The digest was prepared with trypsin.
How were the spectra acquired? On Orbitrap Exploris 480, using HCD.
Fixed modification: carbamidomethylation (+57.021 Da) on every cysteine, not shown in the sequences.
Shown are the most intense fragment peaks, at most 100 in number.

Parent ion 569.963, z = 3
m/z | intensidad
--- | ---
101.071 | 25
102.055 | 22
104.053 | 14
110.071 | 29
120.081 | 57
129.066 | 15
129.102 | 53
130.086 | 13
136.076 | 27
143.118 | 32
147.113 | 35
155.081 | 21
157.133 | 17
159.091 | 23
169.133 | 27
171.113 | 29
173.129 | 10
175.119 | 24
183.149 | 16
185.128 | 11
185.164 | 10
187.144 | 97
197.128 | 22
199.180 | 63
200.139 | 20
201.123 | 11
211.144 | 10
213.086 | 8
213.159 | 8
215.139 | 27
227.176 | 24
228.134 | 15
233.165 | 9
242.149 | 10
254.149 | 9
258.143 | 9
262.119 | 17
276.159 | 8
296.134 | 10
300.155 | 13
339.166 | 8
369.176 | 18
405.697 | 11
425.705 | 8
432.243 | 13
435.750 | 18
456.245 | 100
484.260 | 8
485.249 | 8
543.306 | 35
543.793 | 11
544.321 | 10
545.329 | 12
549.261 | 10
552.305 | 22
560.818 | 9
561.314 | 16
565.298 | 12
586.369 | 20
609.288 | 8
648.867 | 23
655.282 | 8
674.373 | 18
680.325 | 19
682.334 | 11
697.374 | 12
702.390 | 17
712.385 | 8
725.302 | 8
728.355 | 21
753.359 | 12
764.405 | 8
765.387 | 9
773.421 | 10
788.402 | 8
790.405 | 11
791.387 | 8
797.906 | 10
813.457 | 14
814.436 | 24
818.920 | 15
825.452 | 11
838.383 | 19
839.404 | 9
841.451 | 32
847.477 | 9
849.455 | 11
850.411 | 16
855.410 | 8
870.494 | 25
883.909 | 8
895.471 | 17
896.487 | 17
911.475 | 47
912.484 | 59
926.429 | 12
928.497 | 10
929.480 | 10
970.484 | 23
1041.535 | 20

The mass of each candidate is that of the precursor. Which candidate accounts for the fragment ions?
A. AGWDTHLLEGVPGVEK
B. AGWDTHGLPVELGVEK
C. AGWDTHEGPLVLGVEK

B - AGWDTHGLPVELGVEK. The matched b and y ions number 8 for A, 13 for B and 8 for C.

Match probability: 99%
Peaks accounted for: {"a2": 101.071, "Imm-E": 102.055, "Imm-H": 110.071, "b2": 129.066, "y1-H2O": 129.102, "y1-NH3": 130.086, "y1": 147.113, "Imm-W": 159.091, "y2-H2O": 258.143, "y2": 276.159, "y4": 432.243, "y8^2+": 435.750, "y5": 545.329, "y6": 674.373, "y13^2+": 697.374, "b7": 725.302, "y14^2+": 790.405, "y15^2+": 818.920, "b8": 838.383, "y8": 870.494}
Another precursor seems to contribute: VAELYAAFEK/2 at m/z 570.80, with b2 171.113, b3 300.155, y5 565.298, y7 841.451, y8 970.484